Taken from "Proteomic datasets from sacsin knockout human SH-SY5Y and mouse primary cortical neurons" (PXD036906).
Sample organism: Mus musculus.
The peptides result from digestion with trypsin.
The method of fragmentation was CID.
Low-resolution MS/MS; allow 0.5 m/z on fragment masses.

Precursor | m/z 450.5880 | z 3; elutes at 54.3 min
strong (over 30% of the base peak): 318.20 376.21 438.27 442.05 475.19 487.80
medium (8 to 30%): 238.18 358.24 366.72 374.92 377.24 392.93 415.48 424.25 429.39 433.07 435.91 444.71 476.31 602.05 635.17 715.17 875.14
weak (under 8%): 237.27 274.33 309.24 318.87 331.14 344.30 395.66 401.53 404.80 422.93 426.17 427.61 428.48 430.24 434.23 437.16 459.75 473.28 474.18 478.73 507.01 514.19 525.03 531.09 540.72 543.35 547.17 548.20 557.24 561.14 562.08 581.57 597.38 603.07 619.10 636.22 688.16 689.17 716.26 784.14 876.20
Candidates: {"[+229.1629]-GEGEIC[+57.0215]VK[+229.1629]": "99%"}
Elemental formula: C52[13C]8H102N12[15N]2O18S
Theoretical neutral mass: 1348.7426 Da
Precursor error: -0.3 ppm
Protein match: Long-chain-fatty-acid--CoA ligase 6 (Acsl6, Q91WC3)
Residues: 504-511
Order not fixed by the main ion series: G1-E4
Fragment assignments: 238.18 y(2) 2+ | 318.20 y(3) 2+ | 358.24 b(5) 2+ | 374.92 y(4) 2+ | 376.21 y(1) | 377.24 y(1) isotope | 438.27 b(6) 2+ | 444.71 prec-H2O 3+ | 475.19 y(2) | 476.31 y(2) isotope | 487.80 b(7) 2+ | 602.05 b(4) | 603.07 b(4) isotope | 635.17 y(3) | 636.22 y(3) isotope | 715.17 b(5) | 716.26 b(5) isotope | 875.14 b(6) | 876.20 b(6) isotope